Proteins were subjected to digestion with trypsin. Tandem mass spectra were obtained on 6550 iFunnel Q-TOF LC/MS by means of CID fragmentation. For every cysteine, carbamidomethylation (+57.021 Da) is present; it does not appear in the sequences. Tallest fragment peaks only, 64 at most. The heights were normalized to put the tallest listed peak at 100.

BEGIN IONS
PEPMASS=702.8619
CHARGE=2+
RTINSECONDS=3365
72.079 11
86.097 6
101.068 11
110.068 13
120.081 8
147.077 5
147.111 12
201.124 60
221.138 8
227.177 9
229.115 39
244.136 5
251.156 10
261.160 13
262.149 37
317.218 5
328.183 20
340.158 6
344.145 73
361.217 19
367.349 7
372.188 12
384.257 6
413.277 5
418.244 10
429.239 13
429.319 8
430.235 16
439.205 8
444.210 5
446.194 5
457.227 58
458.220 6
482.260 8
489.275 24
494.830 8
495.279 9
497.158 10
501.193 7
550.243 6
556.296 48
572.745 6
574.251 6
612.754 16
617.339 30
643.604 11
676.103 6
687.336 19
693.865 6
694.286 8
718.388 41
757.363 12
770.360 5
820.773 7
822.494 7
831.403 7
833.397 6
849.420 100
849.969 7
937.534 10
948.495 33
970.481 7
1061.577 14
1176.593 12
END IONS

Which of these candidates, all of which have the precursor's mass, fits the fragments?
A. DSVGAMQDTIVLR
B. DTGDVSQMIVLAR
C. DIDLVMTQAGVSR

C, i.e. DIDLVMTQAGVSR. The b and y ion matches total 0 for A, 0 for B and 15 for C.

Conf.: 0.99
Marked peaks: y8 at 849.420, b3 at 344.145, a2 at 201.124, b4 at 457.227, b5 at 556.296, y7 at 718.388, b2 at 229.115, y2 at 262.149, y9 at 948.495, y6 at 617.339, y5 at 489.275, internal DLV at 328.183, b6 at 687.336, y3 at 361.217, y10 at 1061.577, y11 at 1176.593, V immonium at 72.079, y4 at 418.244, y8-H2O at 831.403, L/I immonium at 86.097, precursor-H2O^2 at 693.865, b7-H2O at 770.360, y2-H2O at 244.136